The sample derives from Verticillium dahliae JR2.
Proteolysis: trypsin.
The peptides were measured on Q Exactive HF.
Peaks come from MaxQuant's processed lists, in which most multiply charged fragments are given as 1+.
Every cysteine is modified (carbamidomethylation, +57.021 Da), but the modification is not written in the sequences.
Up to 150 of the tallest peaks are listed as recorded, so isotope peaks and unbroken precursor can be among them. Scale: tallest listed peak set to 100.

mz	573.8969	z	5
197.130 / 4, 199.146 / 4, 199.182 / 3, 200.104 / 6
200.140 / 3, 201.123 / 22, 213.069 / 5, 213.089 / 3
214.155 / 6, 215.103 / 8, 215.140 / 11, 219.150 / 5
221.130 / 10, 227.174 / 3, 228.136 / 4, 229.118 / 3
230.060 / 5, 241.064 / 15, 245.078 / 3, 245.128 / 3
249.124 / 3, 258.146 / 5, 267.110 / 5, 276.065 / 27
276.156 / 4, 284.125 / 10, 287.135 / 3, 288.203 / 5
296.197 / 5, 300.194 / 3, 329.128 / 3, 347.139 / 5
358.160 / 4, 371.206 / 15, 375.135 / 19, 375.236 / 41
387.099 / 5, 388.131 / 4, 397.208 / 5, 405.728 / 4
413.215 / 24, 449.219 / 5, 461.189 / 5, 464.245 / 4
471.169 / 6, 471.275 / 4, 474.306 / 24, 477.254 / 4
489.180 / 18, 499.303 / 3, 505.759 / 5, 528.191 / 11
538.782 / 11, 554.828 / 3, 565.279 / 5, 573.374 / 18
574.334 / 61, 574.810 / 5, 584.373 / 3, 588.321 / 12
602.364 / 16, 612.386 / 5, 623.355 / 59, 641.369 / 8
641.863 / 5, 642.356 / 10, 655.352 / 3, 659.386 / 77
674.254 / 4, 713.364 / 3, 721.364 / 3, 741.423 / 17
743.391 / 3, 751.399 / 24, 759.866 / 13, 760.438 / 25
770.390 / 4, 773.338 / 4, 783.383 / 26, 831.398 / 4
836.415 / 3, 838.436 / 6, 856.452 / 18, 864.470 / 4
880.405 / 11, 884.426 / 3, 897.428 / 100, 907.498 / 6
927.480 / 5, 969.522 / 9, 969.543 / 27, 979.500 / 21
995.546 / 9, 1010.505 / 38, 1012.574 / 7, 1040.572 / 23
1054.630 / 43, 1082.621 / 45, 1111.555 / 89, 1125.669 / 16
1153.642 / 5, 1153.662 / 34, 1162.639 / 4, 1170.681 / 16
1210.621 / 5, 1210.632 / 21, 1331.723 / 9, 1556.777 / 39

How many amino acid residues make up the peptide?
The peptide has 24 residues.

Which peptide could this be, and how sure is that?
1. RVDKLEDLLAQCDVVTINCPLHEK	very high, 99%

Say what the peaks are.
276.156,y2
413.215,y3
623.355,y5
783.383,y6
897.428,y7
449.219,y7++
1010.505,y8
505.759,y8++
1111.555,y9
1210.621,y10
655.352,y11++
371.206,b3
499.303,b4
612.386,b5
741.423,b6
856.452,b7
969.543,b8
1082.621,b9
1153.662,b10
641.369,b11++
1556.777,b13
258.146,y2-H2O
880.405,y7-NH3
838.436,b7-H2O
770.390,b13-NH3++
1054.630,a9
1125.669,a10
197.130,internal TI-H2O
199.146,internal VV
199.182,internal LL-CO
200.104,internal AQ
200.140,internal IN-CO
201.123,internal VT
215.103,internal VD
215.140,internal TI
227.174,internal LL
228.136,internal IN
229.118,internal DL
245.078,internal ED
267.110,internal HE
276.065,internal CD
300.194,internal VVT
358.160,internal LED
375.135,internal CDV

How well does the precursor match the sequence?
Calculated m/z: 573.8978; error: -1.5 ppm.

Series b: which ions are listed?
b3, b4, b5, b6, b7, b8, b9, b10, b11 and b13.